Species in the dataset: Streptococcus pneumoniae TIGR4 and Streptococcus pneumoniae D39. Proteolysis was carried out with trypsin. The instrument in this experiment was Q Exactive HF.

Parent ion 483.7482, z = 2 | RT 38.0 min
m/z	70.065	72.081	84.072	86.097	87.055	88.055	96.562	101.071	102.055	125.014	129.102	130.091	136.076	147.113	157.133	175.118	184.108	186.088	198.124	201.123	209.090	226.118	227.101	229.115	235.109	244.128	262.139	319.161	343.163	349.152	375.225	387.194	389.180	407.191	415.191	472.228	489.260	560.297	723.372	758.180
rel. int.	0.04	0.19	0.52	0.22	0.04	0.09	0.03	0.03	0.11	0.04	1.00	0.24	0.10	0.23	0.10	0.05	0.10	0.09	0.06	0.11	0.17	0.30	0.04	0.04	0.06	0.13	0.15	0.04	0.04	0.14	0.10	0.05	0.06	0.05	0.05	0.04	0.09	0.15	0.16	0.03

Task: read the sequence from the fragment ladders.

The precursor ion at m/z 483.7482 carries charge 2+, so its neutral mass is 965.482 Da.

y series, C-terminal end first, starting from the mass of water plus a proton (19.018):
y1 147.113: +128.095 = K
y2 262.139: +115.026 = D
y3 375.225: +113.086 = L/I
y4 489.260: +114.035 = N
y5 560.297: +71.037 = A
y6 723.372: +163.075 = Y
Spacing between the final y ion and MH+: 243.12 = a gap consistent with D + K, or G + W, or R + S

Beginning at a proton (1.007), read the b ions from the N-terminus:
b2 244.128: +243.121 = a gap consistent with D + K, or G + W, or R + S
b3 407.191: +163.063 = Y

Putting the steps together: (243.121 Da)YANLDK. This is not a full sequence. Leu and Ile weigh the same, so both are written L.

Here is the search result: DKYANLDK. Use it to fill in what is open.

DK accounts for the 243.121 gap (calc. 243.122).
Calculated mass 965.482 Da; observed 965.482 Da.

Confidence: 0.99
Annotated peaks:
| m/z | ion |
|---|---|
| 86.10 | Imm-L/I |
| 87.06 | Imm-N |
| 129.10 | y1-H2O |
| 136.08 | Imm-Y |
| 147.11 | y1 |
| 226.12 | b2-H2O |
| 227.10 | b2-NH3 |
| 244.13 | b2 |
| 262.14 | y2 |
| 343.16 | internal-NLD |
| 349.15 | internal-YAN |
| 375.23 | y3 |
| 389.18 | b3-H2O |
| 407.19 | b3 |
| 489.26 | y4 |
| 560.30 | y5 |
| 723.37 | y6 |